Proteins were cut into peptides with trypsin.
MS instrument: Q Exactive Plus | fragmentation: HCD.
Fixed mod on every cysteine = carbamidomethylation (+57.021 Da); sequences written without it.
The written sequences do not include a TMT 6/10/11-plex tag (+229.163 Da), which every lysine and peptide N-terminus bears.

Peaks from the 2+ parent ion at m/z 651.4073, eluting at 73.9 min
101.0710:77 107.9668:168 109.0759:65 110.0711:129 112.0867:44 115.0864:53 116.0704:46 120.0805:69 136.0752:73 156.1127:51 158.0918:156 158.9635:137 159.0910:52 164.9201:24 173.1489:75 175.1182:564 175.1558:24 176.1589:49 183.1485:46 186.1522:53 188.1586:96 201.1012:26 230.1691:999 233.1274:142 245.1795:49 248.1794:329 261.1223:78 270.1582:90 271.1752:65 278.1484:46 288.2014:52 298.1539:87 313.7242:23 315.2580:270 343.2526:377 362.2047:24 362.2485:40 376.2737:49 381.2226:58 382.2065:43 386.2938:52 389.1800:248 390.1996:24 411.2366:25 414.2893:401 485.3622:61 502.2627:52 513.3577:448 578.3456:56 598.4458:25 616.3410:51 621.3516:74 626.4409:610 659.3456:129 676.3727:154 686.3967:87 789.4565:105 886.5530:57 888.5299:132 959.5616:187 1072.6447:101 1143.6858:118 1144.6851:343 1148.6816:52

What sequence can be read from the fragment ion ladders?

Converting the precursor at m/z 651.4073 (2+) to neutral mass gives 1300.800 Da.

Here is the y series, read from the C-terminus and starting from water plus a proton (19.018):
y1 175.1182: +156.1004 = R
y2 288.2014: +113.0832 = L/I
y 676.3727: +388.1713 = a gap of unknown composition
y 789.4565: +113.0838 = L/I
y 888.5299: +99.0734 = V
y 959.5616: +71.0317 = A
What is left from the last y ion to MH+: 342.25 = L/I with the terminal +229.16

b fragments, read from the N-terminus, starting with one proton (1.007):
b1 343.2526: +342.2453 = L/I with the terminal +229.16
b2 414.2893: +71.0367 = A
b3 513.3577: +99.0684 = V
b4 626.4409: +113.0832 = L/I
b6 886.5530: +260.1121 = perhaps L/I + M(+15.99), or P + Y (order unknown)
From the end of the b ladder to the whole peptide (MH+, less water): 397.24 = a gap of unknown composition

Across the two ladders, b 886.5530 to the complement of y 288.2014: 128.06 = Q

What the steps support is LAVL<gap 260.1121>QLR; they leave the rest open. L = Leu or Ile.

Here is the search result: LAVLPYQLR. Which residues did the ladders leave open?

- PY: calculated 260.116, observed 260.1121
Calculated mass 1300.807 Da; observed 1300.800 Da.

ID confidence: 99%
Ions assigned: 175.1182: y1, 288.2014: y2, 676.3727: y5, 789.4565: y6, 888.5299: y7, 959.5616: y8, 343.2526: b1, 414.2893: b2, 513.3577: b3, 626.4409: b4, 886.5530: b6, 158.0918: y1-NH3, 271.1752: y2-NH3, 659.3456: y5-NH3, 315.2580: a1, 386.2938: a2, 485.3622: a3, 598.4458: a4, 233.1274: internal-PY-CO, 261.1223: internal-PY, 389.1800: internal-PYQ, 502.2627: internal-LPYQ, 101.0710: Q immonium, 112.0867: R-NH3 immonium, 136.0752: Y immonium, 230.1691: cleaved tag